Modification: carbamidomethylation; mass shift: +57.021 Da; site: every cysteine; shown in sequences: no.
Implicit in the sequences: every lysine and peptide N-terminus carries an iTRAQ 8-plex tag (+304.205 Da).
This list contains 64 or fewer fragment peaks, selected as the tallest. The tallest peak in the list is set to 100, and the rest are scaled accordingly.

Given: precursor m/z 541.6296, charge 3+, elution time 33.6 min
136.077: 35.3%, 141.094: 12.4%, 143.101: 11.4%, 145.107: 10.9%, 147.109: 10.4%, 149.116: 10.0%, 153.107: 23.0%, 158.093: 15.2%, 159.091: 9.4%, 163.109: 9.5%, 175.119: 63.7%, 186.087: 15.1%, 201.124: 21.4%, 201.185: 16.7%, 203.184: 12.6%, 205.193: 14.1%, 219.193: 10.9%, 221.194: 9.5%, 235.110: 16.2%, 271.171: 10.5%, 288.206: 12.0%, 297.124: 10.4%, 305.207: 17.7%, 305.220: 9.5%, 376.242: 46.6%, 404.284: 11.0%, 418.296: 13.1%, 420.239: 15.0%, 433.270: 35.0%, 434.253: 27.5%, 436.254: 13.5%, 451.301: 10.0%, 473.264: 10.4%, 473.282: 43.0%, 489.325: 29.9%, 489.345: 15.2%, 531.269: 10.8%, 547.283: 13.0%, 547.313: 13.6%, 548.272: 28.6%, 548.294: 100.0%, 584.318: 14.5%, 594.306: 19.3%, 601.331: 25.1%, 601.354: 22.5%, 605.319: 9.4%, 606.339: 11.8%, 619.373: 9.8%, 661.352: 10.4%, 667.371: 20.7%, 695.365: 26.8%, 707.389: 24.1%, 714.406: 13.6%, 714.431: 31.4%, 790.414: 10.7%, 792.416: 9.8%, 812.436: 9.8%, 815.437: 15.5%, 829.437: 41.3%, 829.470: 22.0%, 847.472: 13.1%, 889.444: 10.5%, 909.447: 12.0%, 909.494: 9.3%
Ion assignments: 175.119: y(1) +R | 288.206: y(2) +L | 473.282: y(4) +GQ | 601.331: y(5) +Q | 714.431: y(6) +L | 829.437: y(7) +D | 433.270: b(1) +Q | 548.294: b(2) +D | 695.365: b(3) +F | 909.447: b(5) +VD | 158.093: y(1)-17 | 584.318: y(5)-17 | 812.436: y(7)-17 | 531.269: b(2)-17 | 667.371: a(3)
Candidate: QDFVDLQGQLR
Estimated confidence: 0.99
Modifications: only the fixed ones | Monoisotopic mass: 1621.8731 Da | Precursor mass error: -3.8 ppm | Matched intensity: 38% | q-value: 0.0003 | Species: Felis catus | Measured neutral mass: 1621.867 Da

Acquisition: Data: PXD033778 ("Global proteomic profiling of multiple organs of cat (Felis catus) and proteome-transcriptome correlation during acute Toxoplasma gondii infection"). The sample analysed here came from Felis catus. Sample details: time: 7 days post-infection. For digestion, trypsin was used. Run on TripleTOF 5600.